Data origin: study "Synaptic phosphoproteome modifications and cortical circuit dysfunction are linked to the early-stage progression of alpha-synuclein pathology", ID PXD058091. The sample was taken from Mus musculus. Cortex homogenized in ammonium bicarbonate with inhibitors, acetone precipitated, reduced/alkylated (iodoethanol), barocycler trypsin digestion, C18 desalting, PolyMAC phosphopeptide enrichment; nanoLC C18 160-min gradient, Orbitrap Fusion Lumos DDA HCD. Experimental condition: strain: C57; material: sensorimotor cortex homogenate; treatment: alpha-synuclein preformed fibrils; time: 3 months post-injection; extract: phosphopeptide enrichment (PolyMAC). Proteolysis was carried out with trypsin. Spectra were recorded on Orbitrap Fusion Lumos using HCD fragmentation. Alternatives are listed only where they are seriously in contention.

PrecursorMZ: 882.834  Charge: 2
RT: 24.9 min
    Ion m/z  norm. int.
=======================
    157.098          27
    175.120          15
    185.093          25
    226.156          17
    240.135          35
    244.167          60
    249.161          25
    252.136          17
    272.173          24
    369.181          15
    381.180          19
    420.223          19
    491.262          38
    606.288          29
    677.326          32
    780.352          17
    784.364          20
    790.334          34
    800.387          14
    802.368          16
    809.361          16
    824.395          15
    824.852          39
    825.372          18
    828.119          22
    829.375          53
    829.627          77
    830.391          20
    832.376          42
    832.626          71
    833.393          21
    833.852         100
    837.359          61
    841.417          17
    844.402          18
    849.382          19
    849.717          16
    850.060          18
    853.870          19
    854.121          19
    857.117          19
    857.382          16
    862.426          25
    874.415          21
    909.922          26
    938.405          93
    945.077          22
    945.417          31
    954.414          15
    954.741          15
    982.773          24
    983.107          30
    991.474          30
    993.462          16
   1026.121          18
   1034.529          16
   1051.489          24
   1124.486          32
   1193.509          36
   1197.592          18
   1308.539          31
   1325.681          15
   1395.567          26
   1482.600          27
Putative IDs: {"SPSSDS[+79.9663]WTC[+57.0215]ADASTGR": "95%"}
Mods: phosphorylation on S6 and carbamidomethylation on C9
Theoretical neutral mass: 1763.6458 Da
Cleavages seen: 9 of 15
Protein's organism: Mus musculus
Measured neutral mass: 1763.653 Da
Identified fragments: a2 at 157.098, y1 at 175.120, b2 at 185.093, y4 at 420.223, y5 at 491.262, y6 at 606.288, y7 at 677.326, y15-98^2 at 790.334, prec-98^2 at 833.852, y8 at 837.359, y9 at 938.405, y10 at 1124.486, y11-98 at 1193.509, y12-98 at 1308.539, y13-98 at 1395.567, y14-98 at 1482.600